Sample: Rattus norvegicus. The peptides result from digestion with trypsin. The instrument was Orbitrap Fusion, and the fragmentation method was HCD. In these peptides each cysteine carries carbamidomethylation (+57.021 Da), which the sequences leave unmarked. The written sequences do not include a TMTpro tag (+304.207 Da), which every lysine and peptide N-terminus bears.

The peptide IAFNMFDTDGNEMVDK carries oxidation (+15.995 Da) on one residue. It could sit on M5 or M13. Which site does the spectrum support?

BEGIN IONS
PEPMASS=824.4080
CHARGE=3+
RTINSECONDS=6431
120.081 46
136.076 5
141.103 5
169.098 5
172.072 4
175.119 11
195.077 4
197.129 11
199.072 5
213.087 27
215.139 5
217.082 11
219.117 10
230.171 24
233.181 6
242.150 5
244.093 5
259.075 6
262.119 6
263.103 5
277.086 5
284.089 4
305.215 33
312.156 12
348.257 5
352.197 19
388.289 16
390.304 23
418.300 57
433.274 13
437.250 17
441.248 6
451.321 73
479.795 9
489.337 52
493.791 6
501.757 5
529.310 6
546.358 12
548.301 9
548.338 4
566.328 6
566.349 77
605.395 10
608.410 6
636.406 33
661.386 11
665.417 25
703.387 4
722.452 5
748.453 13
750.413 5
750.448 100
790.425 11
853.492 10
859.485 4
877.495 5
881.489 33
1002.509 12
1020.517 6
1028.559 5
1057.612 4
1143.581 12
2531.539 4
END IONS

M13 accounts for b5 at 881.489, b6 at 1028.559 and b7 at 1143.581, which M5 cannot do. M13 is the site: IAFNMFDTDGNEM(ox)VDK.

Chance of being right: 99%
Fragment assignments: 451.321 y1, 566.349 y2, 665.417 y3, 418.300 b1, 489.337 b2, 636.406 b3, 750.448 b4, 881.489 b5, 1028.559 b6, 1143.581 b7, 548.338 y2-H2O, 748.453 y4-CH4SO, 877.495 y5-CH4SO, 390.304 a1, 608.410 a3, 722.452 a4, 853.492 a5, 172.072 int. GN, 199.072 int. DT-H2O, 217.082 int. DT, 244.093 int. NE, 259.075 int. EM(ox)-H2O, 262.119 int. FN, 263.103 int. FD, 277.086 int. EM(ox), 120.081 imm. F, 305.215 cleaved tag